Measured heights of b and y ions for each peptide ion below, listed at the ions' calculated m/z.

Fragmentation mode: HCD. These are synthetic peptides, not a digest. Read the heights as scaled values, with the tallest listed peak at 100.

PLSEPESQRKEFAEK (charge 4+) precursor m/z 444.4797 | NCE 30
782.884  23% y(13)^2,
739.368  11% y(12)^2,
674.846  100% y(11)^2,
626.320  25% y(10)^2,
561.799  80% y(9)^2,
524.271  9% b(5),
518.283  12% y(8)^2,
494.261  10% y(4),
454.253  7% y(7)^2,
450.233  63% y(11)^3,
427.219  61% b(4),
374.868  13% y(9)^3,
347.193  7% y(3),
312.155  13% y(5)^2,
298.176  7% b(3),
276.155  7% y(2),
211.144  20% b(2),
147.113  44% y(1)

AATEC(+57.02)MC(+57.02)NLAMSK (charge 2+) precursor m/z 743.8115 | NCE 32
1344.542  16% y(11),
1243.494  31% y(10),
1114.451  100% y(9),
954.421  65% y(8),
823.380  74% y(7),
663.349  35% y(6),
557.729  20% y(9)^2,
549.307  26% y(5),
533.202  7% b(5),
436.222  71% y(4),
373.172  5% b(4),
365.185  62% y(3),
244.129  50% b(3),
234.145  98% y(2),
147.113  45% y(1),
143.081  35% b(2)

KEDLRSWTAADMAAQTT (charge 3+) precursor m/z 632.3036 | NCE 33
1273.617  8% b(11),
1158.590  5% b(10),
1087.553  5% b(9),
1016.516  6% b(8),
915.468  5% b(7),
773.870  20% b(14)^2,
738.351  44% b(13)^2,
702.832  40% b(12)^2,
642.357  4% b(5),
637.312  100% b(11)^2,
579.799  8% b(10)^2,
544.280  9% b(9)^2,
508.762  4% b(8)^2,
373.172  5% b(3),
258.145  4% b(2),
221.113  36% y(2),
120.066  65% y(1)

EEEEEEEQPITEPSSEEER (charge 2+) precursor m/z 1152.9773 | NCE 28
1659.734  2% y(14),
1530.692  5% y(13),
1472.591  4% b(12),
1401.649  11% y(12),
1343.548  3% b(11),
1273.591  100% y(11),
1242.501  7% b(10),
1176.538  5% y(10),
1129.417  1% b(9),
1063.454  37% y(9),
1032.364  32% b(8),
962.406  25% y(8),
904.305  19% b(7),
833.364  95% y(7),
775.263  15% b(6),
736.311  1% y(6),
649.279  4% y(5),
646.220  12% b(5),
562.247  3% y(4),
517.178  9% b(4),
433.204  4% y(3),
388.135  13% b(3),
304.162  1% y(2),
259.092  13% b(2),
175.119  1% y(1)

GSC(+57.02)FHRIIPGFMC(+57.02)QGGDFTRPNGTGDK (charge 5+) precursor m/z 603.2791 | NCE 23
1272.631  1% b(11),
971.488  10% b(8),
846.384  2% b(14)^2,
805.355  16% y(15)^2,
782.354  10% b(13)^2,
725.339  34% y(14)^2,
702.339  52% b(12)^2,
681.300  4% y(19)^3,
661.310  100% y(13)^2,
636.819  98% b(11)^2,
632.799  30% y(12)^2,
583.599  6% b(15)^3,
580.919  4% y(16)^3,
563.285  16% b(10)^2,
546.775  18% y(10)^2,
537.239  13% y(15)^3,
521.905  2% b(13)^3,
486.248  12% b(8)^2,
483.895  3% y(14)^3,
473.241  9% y(9)^2,
468.562  2% b(12)^3,
441.209  2% y(13)^3,
429.706  2% b(7)^2,
422.717  1% y(8)^2,
373.164  1% b(6)^2,
364.853  2% y(10)^3,
319.161  1% y(3),
147.113  4% y(1)

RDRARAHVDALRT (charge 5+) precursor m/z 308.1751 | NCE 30
575.315  9% y(5),
574.805  1% b(10)^2,
539.287  3% b(9)^2,
499.274  1% b(4),
481.773  2% b(8)^2,
473.268  2% b(12)^3,
460.288  20% y(4),
432.239  24% b(7)^2,
406.225  1% y(7)^2,
389.251  34% y(3),
383.539  3% b(10)^3,
363.710  26% b(6)^2,
359.860  100% b(9)^3,
328.191  5% b(5)^2,
321.518  10% b(8)^3,
288.495  71% b(7)^3,
288.161  2% y(5)^2,
276.167  71% y(2),
272.135  10% b(2),
271.152  1% y(7)^3,
250.140  1% b(4)^2,
242.809  2% b(6)^3,
219.130  4% b(5)^3,
214.622  5% b(3)^2,
120.066  5% y(1)

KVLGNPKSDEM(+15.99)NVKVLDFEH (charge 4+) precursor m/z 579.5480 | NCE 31
902.433  6% y(15)^2,
887.462  10% y(7),
789.859  14% y(13)^2,
778.909  2% b(14)^2,
759.367  13% y(6),
746.343  2% y(12)^2,
729.697  20% y(19)^3,
714.861  5% b(13)^2,
696.674  25% y(18)^3,
688.829  5% y(11)^2,
665.327  5% b(12)^2,
660.299  12% y(5),
658.979  5% y(17)^3,
639.972  2% y(16)^3,
624.308  3% y(10)^2,
608.306  2% b(11)^2,
601.958  7% y(15)^3,
547.215  6% y(4),
534.788  2% b(10)^2,
512.319  3% b(5),
493.769  1% y(8)^2,
444.235  4% y(7)^2,
432.188  8% y(3),
398.276  2% b(4),
341.255  2% b(3),
285.119  5% y(2),
228.171  4% b(2),
156.077  100% y(1)

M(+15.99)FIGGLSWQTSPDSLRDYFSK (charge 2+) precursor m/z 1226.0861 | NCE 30
1816.850  37% y(15),
1729.818  36% y(14),
1543.739  47% y(13),
1415.680  81% y(12),
1314.632  68% y(11),
1227.600  97% y(10),
1130.548  11% y(9),
1079.034  48% y(19)^2,
1036.492  12% b(9),
1022.492  51% y(18)^2,
1015.521  78% y(8),
993.981  15% y(17)^2,
965.471  12% y(16)^2,
928.489  13% y(7),
908.929  13% y(15)^2,
865.413  12% y(14)^2,
815.405  25% y(6),
722.354  12% b(7),
659.304  10% y(5),
635.322  24% b(6),
544.277  42% y(4),
522.238  31% b(5),
465.217  7% b(4),
408.195  100% b(3),
381.213  31% y(3),
295.111  82% b(2),
234.145  36% y(2),
147.113  10% y(1)

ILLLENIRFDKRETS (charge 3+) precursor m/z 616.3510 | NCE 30
882.432  1% y(7),
867.481  26% y(14)^2,
810.939  100% y(13)^2,
754.397  36% y(12)^2,
697.855  15% y(11)^2,
633.333  4% y(10)^2,
620.336  11% y(5),
576.312  1% y(9)^2,
519.770  1% y(8)^2,
492.241  1% y(4),
453.344  1% b(4),
340.259  4% b(3),
310.672  1% y(5)^2,
227.175  24% b(2),
207.098  1% y(2),
106.050  1% y(1)

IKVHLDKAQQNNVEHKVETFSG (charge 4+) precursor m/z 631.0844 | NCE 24
904.452  6% y(8),
816.099  11% b(21)^3,
809.439  6% b(14)^2,
803.415  10% y(21)^3,
787.089  100% b(20)^3,
760.717  55% y(20)^3,
744.918  8% b(13)^2,
738.066  26% b(19)^3,
727.694  19% y(19)^3,
704.383  15% b(18)^3,
695.383  15% b(12)^2,
682.008  6% y(18)^3,
644.313  6% y(17)^3,
638.362  7% b(11)^2,
628.346  9% b(16)^3,
566.785  5% y(10)^2,
478.314  4% b(4),
463.925  7% b(12)^3,
341.255  8% b(3),
310.140  7% y(3),
242.186  16% b(2),
163.071  75% y(2)

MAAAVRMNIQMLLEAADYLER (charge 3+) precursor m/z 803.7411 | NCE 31
1330.679  21% b(12),
1323.661  14% y(11),
1217.595  35% b(11),
1192.621  18% y(10),
1139.588  7% y(20)^2,
1104.069  13% y(19)^2,
1086.555  41% b(10),
1079.537  71% y(9),
1068.551  6% y(18)^2,
966.453  100% y(8),
958.496  25% b(9),
845.412  15% b(8),
837.410  94% y(7),
766.373  72% y(6),
731.369  5% b(7),
722.385  10% b(13)^2,
695.336  37% y(5),
665.843  14% b(12)^2,
609.301  64% b(11)^2,
600.329  15% b(6),
580.309  39% y(4),
543.781  98% b(10)^2,
479.752  14% b(9)^2,
444.228  5% b(5),
423.210  5% b(8)^2,
417.246  11% y(3),
345.159  7% b(4),
304.162  14% y(2),
274.122  15% b(3),
203.085  18% b(2),
175.119  24% y(1)

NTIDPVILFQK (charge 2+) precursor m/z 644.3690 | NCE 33
1072.640  23% y(9),
959.556  75% y(8),
844.529  100% y(7),
747.476  7% y(6),
648.408  29% y(5),
535.324  41% y(4),
480.282  2% y(8)^2,
444.209  10% b(4),
422.768  15% y(7)^2,
422.240  39% y(3),
374.242  2% y(6)^2,
329.182  12% b(3),
275.171  11% y(2),
216.098  62% b(2),
147.113  9% y(1)